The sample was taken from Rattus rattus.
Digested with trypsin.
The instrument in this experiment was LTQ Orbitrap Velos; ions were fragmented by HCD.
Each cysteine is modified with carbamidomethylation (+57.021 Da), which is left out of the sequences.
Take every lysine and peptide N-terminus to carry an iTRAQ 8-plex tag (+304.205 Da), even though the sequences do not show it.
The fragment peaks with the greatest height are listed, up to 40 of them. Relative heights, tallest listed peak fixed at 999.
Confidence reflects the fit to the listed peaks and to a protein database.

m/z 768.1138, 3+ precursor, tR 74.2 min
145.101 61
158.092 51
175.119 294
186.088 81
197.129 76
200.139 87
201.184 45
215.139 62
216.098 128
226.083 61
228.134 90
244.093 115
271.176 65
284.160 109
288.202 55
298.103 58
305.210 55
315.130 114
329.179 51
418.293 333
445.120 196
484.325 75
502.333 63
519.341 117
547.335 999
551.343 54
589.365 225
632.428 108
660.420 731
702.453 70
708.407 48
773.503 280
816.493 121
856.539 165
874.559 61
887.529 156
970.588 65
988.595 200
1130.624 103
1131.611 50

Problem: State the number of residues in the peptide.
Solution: It contains 18 residues.

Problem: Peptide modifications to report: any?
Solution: Nope.

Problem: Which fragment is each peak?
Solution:
* 175.119 = y1 +R
* 288.202 = y2 +L
* 502.333 = y4 +TL
* 589.365 = y5 +S
* 702.453 = y6 +I
* 816.493 = y7 +N
* 887.529 = y8 +A
* 1130.624 = y10 +NE
* 418.293 = b1 +L
* 547.335 = b2 +E
* 660.420 = b3 +I
* 773.503 = b4 +L
* 874.559 = b5 +T
* 988.595 = b6 +N
* 158.092 = y1-NH3
* 271.176 = y2-NH3
* 484.325 = y4-H2O
* 856.539 = b5-H2O
* 970.588 = b6-H2O
* 519.341 = a2
* 632.428 = a3
* 186.088 = internal AN
* 197.129 = internal LT-H2O
* 200.139 = internal NL-CO
* 215.139 = internal LT
* 216.098 = internal TN
* 226.083 = internal NE-H2O
* 228.134 = internal NL
* 244.093 = internal NE
* 315.130 = internal ANE
* 329.179 = internal LTN
* 305.210 = intact tag
* 1131.611 = y10 isotope

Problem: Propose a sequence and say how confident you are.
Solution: {"LEILTNLANEANISTLLR": 0.99}

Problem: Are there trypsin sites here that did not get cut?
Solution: None.